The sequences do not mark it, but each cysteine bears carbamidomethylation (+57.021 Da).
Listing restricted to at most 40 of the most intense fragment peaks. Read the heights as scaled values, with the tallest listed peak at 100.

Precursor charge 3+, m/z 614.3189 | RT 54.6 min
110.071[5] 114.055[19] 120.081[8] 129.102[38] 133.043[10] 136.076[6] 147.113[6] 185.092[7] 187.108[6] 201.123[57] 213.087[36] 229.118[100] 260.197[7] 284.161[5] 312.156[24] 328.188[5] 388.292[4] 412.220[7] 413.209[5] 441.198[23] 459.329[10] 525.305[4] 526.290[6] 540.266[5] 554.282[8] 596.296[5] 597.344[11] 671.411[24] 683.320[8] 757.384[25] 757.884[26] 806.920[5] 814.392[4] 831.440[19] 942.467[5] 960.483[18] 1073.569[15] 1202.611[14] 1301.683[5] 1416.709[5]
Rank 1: VEVPDVELECPDAKLK, probability 99%
PTMs: only the fixed ones | Error: +3.3 ppm | Matched intensity: 85% | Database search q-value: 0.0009 | Protein: Neuroblast differentiation-associated protein AHNAK (AHNAK, Q09666) | Taxon: Homo sapiens | Measured neutral mass: 1839.935 Da
Ion assignments: b2 at 229.118, a2 at 201.123, y1-18 at 129.102, internal PD at 213.087, y13^2 13C at 757.884, y13^2 at 757.384, y6 at 671.411, internal VPD at 312.156, internal EVPD at 441.198, y7 at 831.440, y8 at 960.483, y9 at 1073.569, y10 at 1202.611, y4 at 459.329, immonium C(cam) at 133.043, internal PDVEL at 554.282, internal PD-28 at 185.092, internal PDAK at 412.220, y2 at 260.197, y1 at 147.113, y14^2 at 806.920, b3 at 328.188, y8-18 at 942.467, b5 at 540.266, y11 at 1301.683, y12 at 1416.709, y3 at 388.292, internal PDAKL at 525.305

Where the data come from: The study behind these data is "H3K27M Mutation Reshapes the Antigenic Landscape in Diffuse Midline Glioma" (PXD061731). The analysed material came from Homo sapiens. Experimental condition: strain: BT245; material: cells; genotype: H3K27M knockout (mutant H3F3A allele disrupted); health: diffuse midline glioma, H3K27-altered; treatment: untreated; medium: tumour stem medium; extract: HLA class I immunoprecipitation (W6/32). No digest: the peptides were measured without adding a protease. The instrument in this experiment was Orbitrap Exploris 480; ions were fragmented by HCD.